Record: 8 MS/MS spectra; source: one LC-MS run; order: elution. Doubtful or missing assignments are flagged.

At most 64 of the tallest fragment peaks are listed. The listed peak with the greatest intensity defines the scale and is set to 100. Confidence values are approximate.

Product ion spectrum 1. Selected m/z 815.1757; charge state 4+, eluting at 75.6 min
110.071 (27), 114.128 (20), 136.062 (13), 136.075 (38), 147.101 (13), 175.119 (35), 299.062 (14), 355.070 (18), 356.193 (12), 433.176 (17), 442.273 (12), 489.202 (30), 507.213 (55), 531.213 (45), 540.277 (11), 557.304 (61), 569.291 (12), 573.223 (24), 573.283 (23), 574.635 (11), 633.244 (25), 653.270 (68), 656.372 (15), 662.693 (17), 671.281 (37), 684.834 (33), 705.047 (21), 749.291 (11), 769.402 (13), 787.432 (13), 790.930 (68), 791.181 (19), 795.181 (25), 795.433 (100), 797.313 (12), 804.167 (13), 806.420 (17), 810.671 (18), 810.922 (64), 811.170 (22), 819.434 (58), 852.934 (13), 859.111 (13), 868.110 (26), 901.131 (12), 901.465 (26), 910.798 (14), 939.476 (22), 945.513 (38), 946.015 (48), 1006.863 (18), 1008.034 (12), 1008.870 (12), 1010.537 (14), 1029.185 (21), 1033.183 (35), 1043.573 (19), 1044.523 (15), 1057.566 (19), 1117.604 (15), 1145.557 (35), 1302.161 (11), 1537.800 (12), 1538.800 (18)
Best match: (+304.21)-HSPY(+79.97)RTLEPVRPPVVPNDYVPSPTR (prob. 0.45); or (+304.21)-HS(+79.97)PYRTLEPVRPPVVPNDYVPSPTR (prob. 0.45)
Same sequence; the site is what is uncertain.
Peak assignments, taking the likeliest candidate:
110.071 (27) imm(H), 114.128 (20) n/a, 136.062 (13) n/a, 136.075 (38) imm(Y), 147.101 (13) n/a, 175.119 (35) y1, 299.062 (14) n/a, 355.070 (18) n/a, 356.193 (12) y3-NH3, 433.176 (17) n/a, 442.273 (12) b1, 489.202 (30) n/a, 507.213 (55) n/a, 531.213 (45) n/a, 540.277 (11) y5-NH3, 557.304 (61) y5, 569.291 (12) n/a, 573.223 (24) n/a, 573.283 (23) y10++, 574.635 (11) n/a, 633.244 (25) n/a, 653.270 (68) n/a, 656.372 (15) y6, 662.693 (17) n/a, 671.281 (37) n/a, 684.834 (33) b8++, 705.047 (21) b15+++, 749.291 (11) n/a, 769.402 (13) y14++, 787.432 (13) n/a, 790.930 (68) n/a, 791.181 (19) n/a, 795.181 (25) n/a, 795.433 (100) n/a, 797.313 (12) n/a, 804.167 (13) n/a, 806.420 (17) n/a, 810.671 (18) parent-H2O++++, 810.922 (64) parent-NH3++++, 811.170 (22) parent-NH3++++ isotope, 819.434 (58) y7, 852.934 (13) n/a, 859.111 (13) n/a, 868.110 (26) b19+++, 901.131 (12) b20+++, 901.465 (26) b20+++ isotope, 910.798 (14) n/a, 939.476 (22) y24+++, 945.513 (38) y17++, 946.015 (48) y17++ isotope, 1006.863 (18) n/a, 1008.034 (12) n/a, 1008.870 (12) n/a, 1010.537 (14) n/a, 1029.185 (21) n/a, 1033.183 (35) n/a, 1043.573 (19) n/a, 1044.523 (15) n/a, 1057.566 (19) y19-H2O++, 1117.604 (15) n/a, 1145.557 (35) y10, 1302.161 (11) n/a, 1537.800 (12) y14, 1538.800 (18) y14 isotope

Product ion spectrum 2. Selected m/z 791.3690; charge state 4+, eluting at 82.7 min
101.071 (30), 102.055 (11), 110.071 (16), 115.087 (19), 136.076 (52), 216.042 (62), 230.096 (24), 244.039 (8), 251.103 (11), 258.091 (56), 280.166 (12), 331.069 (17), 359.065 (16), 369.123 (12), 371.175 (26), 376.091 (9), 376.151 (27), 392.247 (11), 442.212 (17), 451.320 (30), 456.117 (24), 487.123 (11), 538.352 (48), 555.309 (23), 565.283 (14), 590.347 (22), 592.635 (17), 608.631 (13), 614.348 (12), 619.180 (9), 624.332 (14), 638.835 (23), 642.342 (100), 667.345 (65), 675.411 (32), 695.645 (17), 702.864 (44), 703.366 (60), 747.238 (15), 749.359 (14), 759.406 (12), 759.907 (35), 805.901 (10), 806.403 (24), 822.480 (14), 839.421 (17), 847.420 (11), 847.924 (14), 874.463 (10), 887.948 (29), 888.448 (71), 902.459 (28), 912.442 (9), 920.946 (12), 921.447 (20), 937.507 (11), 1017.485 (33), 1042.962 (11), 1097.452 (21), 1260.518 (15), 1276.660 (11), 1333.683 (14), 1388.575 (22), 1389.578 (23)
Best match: (+304.21)-SYSPYDY(+79.97)QPC(+57.02)LAGPNQDFHSK(+304.21) (prob. 0.90); or (+304.21)-SYSPY(+79.97)DYQPC(+57.02)LAGPNQDFHSK(+304.21) (prob. 0.05)
Same sequence; the site is what is uncertain.
PTMs: a TMTpro tag on the N-terminus, phosphorylation on Y7, carbamidomethylation on C10 and a TMTpro tag on K21
Peak assignments, taking the likeliest candidate:
101.071 (30) imm(Q), 102.055 (11) n/a, 110.071 (16) imm(H), 115.087 (19) n/a, 136.076 (52) imm(Y), 216.042 (62) imm(Y(ph)), 230.096 (24) int PC(+57.02)-CO, 244.039 (8) n/a, 251.103 (11) int YS, 258.091 (56) int PC(+57.02), 280.166 (12) n/a, 331.069 (17) int DY(+79.97)-CO, 359.065 (16) int DY(+79.97), 369.123 (12) n/a, 371.175 (26) int PC(+57.02)L, 376.091 (9) n/a, 376.151 (27) int PYD, 392.247 (11) b1, 442.212 (17) int PC(+57.02)LA, 451.320 (30) y1, 456.117 (24) n/a, 487.123 (11) int DY(+79.97)Q, 538.352 (48) y2, 555.309 (23) b2, 565.283 (14) n/a, 590.347 (22) n/a, 592.635 (17) n/a, 608.631 (13) n/a, 614.348 (12) a3, 619.180 (9) int PYDY(+79.97), 624.332 (14) b3-H2O, 638.835 (23) y8++, 642.342 (100) b3, 667.345 (65) y9++, 675.411 (32) y3, 695.645 (17) n/a, 702.864 (44) y10++, 703.366 (60) y10++ isotope, 747.238 (15) int PYDY(+79.97)Q, 749.359 (14) n/a, 759.406 (12) y11++, 759.907 (35) n/a, 805.901 (10) n/a, 806.403 (24) n/a, 822.480 (14) y4, 839.421 (17) y12++, 847.420 (11) n/a, 847.924 (14) n/a, 874.463 (10) a5, 887.948 (29) y13++, 888.448 (71) n/a, 902.459 (28) b5, 912.442 (9) n/a, 920.946 (12) n/a, 921.447 (20) n/a, 937.507 (11) y5, 1017.485 (33) b6, 1042.962 (11) n/a, 1097.452 (21) n/a, 1260.518 (15) b7, 1276.660 (11) y8, 1333.683 (14) y9, 1388.575 (22) b8, 1389.578 (23) b8 isotope

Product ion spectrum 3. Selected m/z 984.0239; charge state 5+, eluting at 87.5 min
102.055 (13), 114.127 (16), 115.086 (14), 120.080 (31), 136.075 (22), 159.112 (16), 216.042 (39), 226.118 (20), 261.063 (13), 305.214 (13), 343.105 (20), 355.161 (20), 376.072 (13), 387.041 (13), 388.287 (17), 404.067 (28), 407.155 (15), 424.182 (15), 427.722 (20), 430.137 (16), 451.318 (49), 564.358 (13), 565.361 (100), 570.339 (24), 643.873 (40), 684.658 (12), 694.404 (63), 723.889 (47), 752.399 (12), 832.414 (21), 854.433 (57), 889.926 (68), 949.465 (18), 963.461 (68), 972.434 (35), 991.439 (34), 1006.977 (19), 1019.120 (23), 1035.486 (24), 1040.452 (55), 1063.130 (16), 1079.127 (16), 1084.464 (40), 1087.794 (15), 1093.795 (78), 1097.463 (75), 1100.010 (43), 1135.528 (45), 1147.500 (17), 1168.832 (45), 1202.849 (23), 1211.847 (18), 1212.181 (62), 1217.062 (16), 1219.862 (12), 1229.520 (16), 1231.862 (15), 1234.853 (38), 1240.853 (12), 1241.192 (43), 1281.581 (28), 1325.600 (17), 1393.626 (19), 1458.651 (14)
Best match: (+304.21)-LK(+304.21)C(+57.02)EFC(+57.02)GC(+57.02)DFSGEAYESHEGM(+15.99)C(+57.02)PQESVY(+79.97)C(+57.02)ENK(+304.21) (prob. 0.99)
PTMs: a TMTpro tag on the N-terminus, a TMTpro tag on K2, carbamidomethylation on C3, carbamidomethylation on C6, carbamidomethylation on C8, oxidation on M21, carbamidomethylation on C22, phosphorylation on Y28, carbamidomethylation on C29 and a TMTpro tag on K32
Peak assignments:
102.055 (13) imm(E), 114.127 (16) n/a, 115.086 (14) n/a, 120.080 (31) imm(F), 136.075 (22) imm(Y), 159.112 (16) n/a, 216.042 (39) imm(Y(ph)), 226.118 (20) int PQ, 261.063 (13) n/a, 305.214 (13) cleaved tag, 343.105 (20) int VY(+79.97), 355.161 (20) int PQE, 376.072 (13) int Y(+79.97)C(+57.02)-CO, 387.041 (13) n/a, 388.287 (17) n/a, 404.067 (28) int Y(+79.97)C(+57.02), 407.155 (15) int DFSG, 424.182 (15) n/a, 427.722 (20) y4++, 430.137 (16) int SVY(+79.97), 451.318 (49) y1, 564.358 (13) n/a, 565.361 (100) y2, 570.339 (24) b4++, 643.873 (40) b5++, 684.658 (12) n/a, 694.404 (63) y3, 723.889 (47) b6++, 752.399 (12) b7++, 832.414 (21) b8++, 854.433 (57) y4, 889.926 (68) b9++, 949.465 (18) n/a, 963.461 (68) b10++, 972.434 (35) b19+++, 991.439 (34) b20+++, 1006.977 (19) b11++, 1019.120 (23) n/a, 1035.486 (24) b12++, 1040.452 (55) b21+++, 1063.130 (16) n/a, 1079.127 (16) n/a, 1084.464 (40) n/a, 1087.794 (15) n/a, 1093.795 (78) b22+++, 1097.463 (75) y5, 1100.010 (43) b13++, 1135.528 (45) b14++, 1147.500 (17) n/a, 1168.832 (45) b24+++, 1202.849 (23) n/a, 1211.847 (18) b25+++, 1212.181 (62) b25+++ isotope, 1217.062 (16) b15++, 1219.862 (12) n/a, 1229.520 (16) n/a, 1231.862 (15) n/a, 1234.853 (38) n/a, 1240.853 (12) b26+++, 1241.192 (43) b26+++ isotope, 1281.581 (28) b16++, 1325.600 (17) n/a, 1393.626 (19) b18++, 1458.651 (14) n/a

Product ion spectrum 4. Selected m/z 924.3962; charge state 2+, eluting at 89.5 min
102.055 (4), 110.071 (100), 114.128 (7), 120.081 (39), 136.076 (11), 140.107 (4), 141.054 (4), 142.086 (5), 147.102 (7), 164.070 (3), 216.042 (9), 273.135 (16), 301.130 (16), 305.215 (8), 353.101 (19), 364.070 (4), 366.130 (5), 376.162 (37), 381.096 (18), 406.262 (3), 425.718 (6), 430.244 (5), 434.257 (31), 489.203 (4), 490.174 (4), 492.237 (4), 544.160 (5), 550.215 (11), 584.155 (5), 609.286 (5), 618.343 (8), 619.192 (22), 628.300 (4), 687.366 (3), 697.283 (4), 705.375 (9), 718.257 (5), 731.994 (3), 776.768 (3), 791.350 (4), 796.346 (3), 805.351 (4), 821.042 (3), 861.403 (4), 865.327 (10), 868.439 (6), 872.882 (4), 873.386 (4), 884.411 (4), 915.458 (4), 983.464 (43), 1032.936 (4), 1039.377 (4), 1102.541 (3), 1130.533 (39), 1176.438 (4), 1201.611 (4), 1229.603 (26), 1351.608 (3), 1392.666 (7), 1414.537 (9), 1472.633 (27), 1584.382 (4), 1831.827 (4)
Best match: (+304.21)-EPSSYDFVY(+79.97)HYG (prob. 0.99)
PTMs: a TMTpro tag on the N-terminus and phosphorylation on Y9
Peak assignments:
102.055 (4) imm(E), 110.071 (100) imm(H), 114.128 (7) n/a, 120.081 (39) imm(F), 136.076 (11) imm(Y), 140.107 (4) n/a, 141.054 (4) n/a, 142.086 (5) n/a, 147.102 (7) n/a, 164.070 (3) n/a, 216.042 (9) imm(Y(ph)), 273.135 (16) int HY-CO, 301.130 (16) int HY, 305.215 (8) cleaved tag, 353.101 (19) int Y(+79.97)H-CO, 364.070 (4) n/a, 366.130 (5) int SYD, 376.162 (37) y3, 381.096 (18) int Y(+79.97)H, 406.262 (3) a1, 425.718 (6) n/a, 430.244 (5) n/a, 434.257 (31) b1, 489.203 (4) n/a, 490.174 (4) int FVY(+79.97), 492.237 (4) n/a, 544.160 (5) int Y(+79.97)HY, 550.215 (11) int PSSYD, 584.155 (5) n/a, 609.286 (5) n/a, 618.343 (8) b3, 619.192 (22) y4, 628.300 (4) n/a, 687.366 (3) b4-H2O, 697.283 (4) int PSSYDF, 705.375 (9) b4, 718.257 (5) y5, 731.994 (3) n/a, 776.768 (3) n/a, 791.350 (4) n/a, 796.346 (3) b10-H2O++, 805.351 (4) b10++, 821.042 (3) n/a, 861.403 (4) n/a, 865.327 (10) y6, 868.439 (6) b5, 872.882 (4) n/a, 873.386 (4) n/a, 884.411 (4) n/a, 915.458 (4) n/a, 983.464 (43) b6, 1032.936 (4) n/a, 1039.377 (4) n/a, 1102.541 (3) a7, 1130.533 (39) b7, 1176.438 (4) n/a, 1201.611 (4) a8, 1229.603 (26) b8, 1351.608 (3) n/a, 1392.666 (7) n/a, 1414.537 (9) y11, 1472.633 (27) b9, 1584.382 (4) n/a, 1831.827 (4) n/a

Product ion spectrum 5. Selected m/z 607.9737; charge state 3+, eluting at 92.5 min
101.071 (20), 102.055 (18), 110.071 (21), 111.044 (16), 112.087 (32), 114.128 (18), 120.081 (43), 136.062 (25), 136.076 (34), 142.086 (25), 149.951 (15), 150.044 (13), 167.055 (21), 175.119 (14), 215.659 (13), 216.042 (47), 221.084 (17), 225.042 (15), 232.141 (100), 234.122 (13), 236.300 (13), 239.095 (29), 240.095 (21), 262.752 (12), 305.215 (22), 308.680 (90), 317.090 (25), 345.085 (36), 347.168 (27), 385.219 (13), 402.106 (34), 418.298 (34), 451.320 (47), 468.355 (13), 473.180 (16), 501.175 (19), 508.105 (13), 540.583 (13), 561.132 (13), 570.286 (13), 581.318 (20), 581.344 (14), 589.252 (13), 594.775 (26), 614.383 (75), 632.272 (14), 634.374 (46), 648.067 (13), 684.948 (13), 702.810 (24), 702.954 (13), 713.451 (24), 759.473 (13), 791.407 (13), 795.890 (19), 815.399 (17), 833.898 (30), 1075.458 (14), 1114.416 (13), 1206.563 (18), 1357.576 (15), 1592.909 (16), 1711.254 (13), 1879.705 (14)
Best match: (+304.21)-ITDLY(+79.97)TDLRDGR (prob. 0.99)
PTMs: a TMTpro tag on the N-terminus and phosphorylation on Y5
Peak assignments:
101.071 (20) n/a, 102.055 (18) n/a, 110.071 (21) n/a, 111.044 (16) n/a, 112.087 (32) imm(R-NH3), 114.128 (18) n/a, 120.081 (43) n/a, 136.062 (25) n/a, 136.076 (34) imm(Y), 142.086 (25) n/a, 149.951 (15) n/a, 150.044 (13) n/a, 167.055 (21) n/a, 175.119 (14) y1, 215.659 (13) n/a, 216.042 (47) imm(Y(ph)), 221.084 (17) n/a, 225.042 (15) n/a, 232.141 (100) y2, 234.122 (13) n/a, 236.300 (13) n/a, 239.095 (29) n/a, 240.095 (21) n/a, 262.752 (12) n/a, 305.215 (22) cleaved tag, 308.680 (90) y5++, 317.090 (25) n/a, 345.085 (36) n/a, 347.168 (27) y3, 385.219 (13) int DLR, 402.106 (34) n/a, 418.298 (34) b1, 451.320 (47) n/a, 468.355 (13) n/a, 473.180 (16) n/a, 501.175 (19) n/a, 508.105 (13) n/a, 540.583 (13) n/a, 561.132 (13) n/a, 570.286 (13) n/a, 581.318 (20) n/a, 581.344 (14) n/a, 589.252 (13) n/a, 594.775 (26) y9++, 614.383 (75) n/a, 632.272 (14) n/a, 634.374 (46) b3, 648.067 (13) n/a, 684.948 (13) n/a, 702.810 (24) y11++, 702.954 (13) n/a, 713.451 (24) n/a, 759.473 (13) n/a, 791.407 (13) n/a, 795.890 (19) b10++, 815.399 (17) y7-NH3, 833.898 (30) n/a, 1075.458 (14) y8, 1114.416 (13) n/a, 1206.563 (18) b7, 1357.576 (15) n/a, 1592.909 (16) n/a, 1711.254 (13) n/a, 1879.705 (14) n/a

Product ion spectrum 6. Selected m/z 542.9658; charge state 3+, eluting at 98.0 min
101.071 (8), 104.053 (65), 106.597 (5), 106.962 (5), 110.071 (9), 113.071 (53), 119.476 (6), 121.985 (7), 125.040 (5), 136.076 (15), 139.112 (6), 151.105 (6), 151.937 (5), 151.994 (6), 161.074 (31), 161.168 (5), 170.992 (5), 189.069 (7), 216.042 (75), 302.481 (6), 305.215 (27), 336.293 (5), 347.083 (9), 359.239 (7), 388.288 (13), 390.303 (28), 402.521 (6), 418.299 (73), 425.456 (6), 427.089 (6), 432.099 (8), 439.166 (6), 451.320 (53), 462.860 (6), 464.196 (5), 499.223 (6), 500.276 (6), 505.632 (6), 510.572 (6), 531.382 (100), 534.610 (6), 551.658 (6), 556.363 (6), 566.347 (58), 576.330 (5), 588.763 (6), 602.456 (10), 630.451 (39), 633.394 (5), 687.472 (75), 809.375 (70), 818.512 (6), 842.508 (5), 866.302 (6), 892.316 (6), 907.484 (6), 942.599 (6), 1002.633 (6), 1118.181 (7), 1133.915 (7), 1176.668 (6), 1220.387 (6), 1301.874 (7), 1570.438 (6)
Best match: (+304.21)-ILVGMY(+79.97)DK(+304.21) (prob. 0.99)
PTMs: a TMTpro tag on the N-terminus, phosphorylation on Y6 and a TMTpro tag on K8
Peak assignments:
101.071 (8) n/a, 104.053 (65) imm(M), 106.597 (5) n/a, 106.962 (5) n/a, 110.071 (9) n/a, 113.071 (53) n/a, 119.476 (6) n/a, 121.985 (7) n/a, 125.040 (5) n/a, 136.076 (15) imm(Y), 139.112 (6) n/a, 151.105 (6) n/a, 151.937 (5) n/a, 151.994 (6) n/a, 161.074 (31) int GM-CO, 161.168 (5) n/a, 170.992 (5) n/a, 189.069 (7) int GM, 216.042 (75) imm(Y(ph)), 302.481 (6) n/a, 305.215 (27) cleaved tag, 336.293 (5) n/a, 347.083 (9) n/a, 359.239 (7) n/a, 388.288 (13) n/a, 390.303 (28) a1, 402.521 (6) n/a, 418.299 (73) b1, 425.456 (6) n/a, 427.089 (6) n/a, 432.099 (8) int GMY(+79.97), 439.166 (6) n/a, 451.320 (53) y1, 462.860 (6) n/a, 464.196 (5) n/a, 499.223 (6) y5++, 500.276 (6) n/a, 505.632 (6) n/a, 510.572 (6) n/a, 531.382 (100) b2, 534.610 (6) n/a, 551.658 (6) n/a, 556.363 (6) n/a, 566.347 (58) y2, 576.330 (5) n/a, 588.763 (6) n/a, 602.456 (10) a3, 630.451 (39) b3, 633.394 (5) n/a, 687.472 (75) b4, 809.375 (70) y3, 818.512 (6) b5, 842.508 (5) n/a, 866.302 (6) n/a, 892.316 (6) n/a, 907.484 (6) n/a, 942.599 (6) n/a, 1002.633 (6) n/a, 1118.181 (7) n/a, 1133.915 (7) n/a, 1176.668 (6) n/a, 1220.387 (6) n/a, 1301.874 (7) n/a, 1570.438 (6) n/a

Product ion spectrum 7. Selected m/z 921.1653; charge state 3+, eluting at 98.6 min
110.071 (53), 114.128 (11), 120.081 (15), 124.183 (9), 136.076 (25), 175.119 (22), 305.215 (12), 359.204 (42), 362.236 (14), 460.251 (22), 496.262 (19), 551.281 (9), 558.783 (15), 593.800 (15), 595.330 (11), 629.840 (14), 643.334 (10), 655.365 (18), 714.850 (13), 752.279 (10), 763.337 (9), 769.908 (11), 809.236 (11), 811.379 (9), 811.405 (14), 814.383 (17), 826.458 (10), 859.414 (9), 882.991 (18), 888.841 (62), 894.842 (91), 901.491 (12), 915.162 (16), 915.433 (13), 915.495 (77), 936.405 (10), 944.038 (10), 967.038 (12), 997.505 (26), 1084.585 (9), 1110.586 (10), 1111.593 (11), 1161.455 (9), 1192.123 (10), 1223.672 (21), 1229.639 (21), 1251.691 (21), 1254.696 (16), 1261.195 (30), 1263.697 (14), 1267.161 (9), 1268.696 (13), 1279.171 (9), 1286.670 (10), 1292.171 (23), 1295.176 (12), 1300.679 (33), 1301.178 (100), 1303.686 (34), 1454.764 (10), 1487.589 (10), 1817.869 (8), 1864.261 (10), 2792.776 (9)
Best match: (+304.21)-GTGY(+79.97)IK(+304.21)TELISVSEVHPSR (prob. 0.99)
PTMs: a TMTpro tag on the N-terminus, phosphorylation on Y4 and a TMTpro tag on K6
Peak assignments:
110.071 (53) imm(H), 114.128 (11) n/a, 120.081 (15) n/a, 124.183 (9) n/a, 136.076 (25) imm(Y), 175.119 (22) y1, 305.215 (12) cleaved tag, 359.204 (42) y3, 362.236 (14) b1, 460.251 (22) n/a, 496.262 (19) y4, 551.281 (9) n/a, 558.783 (15) n/a, 593.800 (15) n/a, 595.330 (11) y5, 629.840 (14) n/a, 643.334 (10) n/a, 655.365 (18) n/a, 714.850 (13) n/a, 752.279 (10) n/a, 763.337 (9) b4, 769.908 (11) b8++, 809.236 (11) n/a, 811.379 (9) n/a, 811.405 (14) y7, 814.383 (17) n/a, 826.458 (10) b9++, 859.414 (9) n/a, 882.991 (18) b10++, 888.841 (62) n/a, 894.842 (91) n/a, 901.491 (12) n/a, 915.162 (16) parent-H2O+++, 915.433 (13) n/a, 915.495 (77) parent-NH3+++, 936.405 (10) n/a, 944.038 (10) n/a, 967.038 (12) b12-H2O++, 997.505 (26) y9, 1084.585 (9) n/a, 1110.586 (10) y10, 1111.593 (11) y10 isotope, 1161.455 (9) n/a, 1192.123 (10) y18-NH3++, 1223.672 (21) y11, 1229.639 (21) n/a, 1251.691 (21) n/a, 1254.696 (16) n/a, 1261.195 (30) n/a, 1263.697 (14) n/a, 1267.161 (9) n/a, 1268.696 (13) n/a, 1279.171 (9) n/a, 1286.670 (10) n/a, 1292.171 (23) n/a, 1295.176 (12) n/a, 1300.679 (33) n/a, 1301.178 (100) n/a, 1303.686 (34) n/a, 1454.764 (10) n/a, 1487.589 (10) n/a, 1817.869 (8) n/a, 1864.261 (10) n/a, 2792.776 (9) n/a

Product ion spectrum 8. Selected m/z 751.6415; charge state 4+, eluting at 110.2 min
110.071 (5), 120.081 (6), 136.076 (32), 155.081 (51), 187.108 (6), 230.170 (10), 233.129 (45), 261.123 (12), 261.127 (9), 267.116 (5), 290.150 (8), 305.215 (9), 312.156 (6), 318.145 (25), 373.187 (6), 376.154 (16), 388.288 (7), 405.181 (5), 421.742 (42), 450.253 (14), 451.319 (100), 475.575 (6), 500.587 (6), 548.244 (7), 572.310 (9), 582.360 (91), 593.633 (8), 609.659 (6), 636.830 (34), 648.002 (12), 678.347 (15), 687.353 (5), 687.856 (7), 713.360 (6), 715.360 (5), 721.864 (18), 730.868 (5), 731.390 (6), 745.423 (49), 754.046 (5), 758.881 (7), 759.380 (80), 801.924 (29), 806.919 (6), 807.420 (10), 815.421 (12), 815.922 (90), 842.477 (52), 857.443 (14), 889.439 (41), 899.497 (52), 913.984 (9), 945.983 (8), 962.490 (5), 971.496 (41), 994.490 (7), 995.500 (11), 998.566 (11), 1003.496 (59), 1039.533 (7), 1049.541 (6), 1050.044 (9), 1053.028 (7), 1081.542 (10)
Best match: (+304.21)-Y(+79.97)YK(+304.21)ETSGLM(+15.99)LDVGPYMK(+304.21) (prob. 0.90); or (+304.21)-YY(+79.97)K(+304.21)ETSGLM(+15.99)LDVGPYMK(+304.21) (prob. 0.05)
Same sequence; the site is what is uncertain.
PTMs: a TMTpro tag on the N-terminus, phosphorylation on Y1, a TMTpro tag on K3, oxidation on M9 and a TMTpro tag on K17
Peak assignments, taking the likeliest candidate:
110.071 (5) n/a, 120.081 (6) n/a, 136.076 (32) imm(Y), 155.081 (51) int GP, 187.108 (6) n/a, 230.170 (10) n/a, 233.129 (45) int PY-CO, 261.123 (12) int PY, 261.127 (9) int LM(+15.99), 267.116 (5) n/a, 290.150 (8) n/a, 305.215 (9) cleaved tag, 312.156 (6) n/a, 318.145 (25) int GPY, 373.187 (6) n/a, 376.154 (16) int M(+15.99)LD, 388.288 (7) n/a, 405.181 (5) int SGLM(+15.99), 421.742 (42) y4++, 450.253 (14) y5++, 451.319 (100) y1, 475.575 (6) n/a, 500.587 (6) n/a, 548.244 (7) b1, 572.310 (9) b3++, 582.360 (91) y2, 593.633 (8) n/a, 609.659 (6) n/a, 636.830 (34) b4++, 648.002 (12) n/a, 678.347 (15) b5-H2O++, 687.353 (5) b5++, 687.856 (7) b5++ isotope, 713.360 (6) n/a, 715.360 (5) n/a, 721.864 (18) b6-H2O++, 730.868 (5) b6++, 731.390 (6) n/a, 745.423 (49) y3, 754.046 (5) n/a, 758.881 (7) n/a, 759.380 (80) b7++, 801.924 (29) n/a, 806.919 (6) b8-H2O++, 807.420 (10) b8-H2O++ isotope, 815.421 (12) n/a, 815.922 (90) b8++, 842.477 (52) y4, 857.443 (14) y13-H2O++, 889.439 (41) b9++, 899.497 (52) y5, 913.984 (9) n/a, 945.983 (8) b10++, 962.490 (5) n/a, 971.496 (41) n/a, 994.490 (7) b11-H2O++, 995.500 (11) n/a, 998.566 (11) y6, 1003.496 (59) b11++, 1039.533 (7) n/a, 1049.541 (6) n/a, 1050.044 (9) n/a, 1053.028 (7) b12++, 1081.542 (10) b13++

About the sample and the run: Sample source (organism): Homo sapiens. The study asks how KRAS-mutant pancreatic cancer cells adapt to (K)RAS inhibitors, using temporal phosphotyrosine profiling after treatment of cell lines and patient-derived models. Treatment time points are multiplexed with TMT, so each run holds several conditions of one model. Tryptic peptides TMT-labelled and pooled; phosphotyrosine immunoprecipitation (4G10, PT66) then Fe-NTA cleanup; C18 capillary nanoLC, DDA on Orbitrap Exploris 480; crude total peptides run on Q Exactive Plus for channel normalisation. Sample conditions: material: pancreatic cancer cells. Digested with trypsin. Measured on Orbitrap Exploris 480 (HCD).